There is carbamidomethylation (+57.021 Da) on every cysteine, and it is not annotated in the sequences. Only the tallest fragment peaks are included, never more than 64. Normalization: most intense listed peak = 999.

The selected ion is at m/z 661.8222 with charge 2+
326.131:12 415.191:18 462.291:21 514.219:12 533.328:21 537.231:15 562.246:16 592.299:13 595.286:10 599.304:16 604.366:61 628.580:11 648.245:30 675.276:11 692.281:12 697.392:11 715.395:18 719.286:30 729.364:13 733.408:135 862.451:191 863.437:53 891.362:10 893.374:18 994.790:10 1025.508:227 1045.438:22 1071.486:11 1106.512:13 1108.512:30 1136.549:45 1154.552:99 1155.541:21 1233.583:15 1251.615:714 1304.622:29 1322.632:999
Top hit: APEYEEAATTLK - almost certain, 99%
Mass error: -7.8 ppm; Intensity explained: 54%; Bonds covered: 8 of 11; Protein's organism: Periconia digitata; Measured neutral mass: 1321.630 Da; Termini: one end was not made by the enzyme; Order taken from the database: T9-K12
Fragment annotation:
326.131 12 ?
415.191 18 ?
462.291 21 y4
514.219 12 ?
533.328 21 y5
537.231 15 ?
562.246 16 ?
592.299 13 ?
595.286 10 ?
599.304 16 ?
604.366 61 y6
628.580 11 ?
648.245 30 internal-PEYEE
675.276 11 ?
692.281 12 ?
697.392 11 ?
715.395 18 y7-H2O
719.286 30 b6
729.364 13 ?
733.408 135 y7
862.451 191 y8
863.437 53 ?
891.362 10 ?
893.374 18 ?
994.790 10 ?
1025.508 227 y9
1045.438 22 b10-H2O
1071.486 11 ?
1106.512 13 ?
1108.512 30 ?
1136.549 45 y10-H2O
1154.552 99 y10
1155.541 21 ?
1233.583 15 y11-H2O
1251.615 714 y11
1304.622 29 ?
1322.632 999 ?

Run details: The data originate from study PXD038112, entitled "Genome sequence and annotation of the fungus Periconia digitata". The sample originates from Periconia digitata. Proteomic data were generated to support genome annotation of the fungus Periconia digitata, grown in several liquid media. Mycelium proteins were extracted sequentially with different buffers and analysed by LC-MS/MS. Sample conditions: strain: Y3 (CNCM I-4278); material: mycelium. The digest was prepared with trypsin. MS/MS acquired on timsTOF Pro.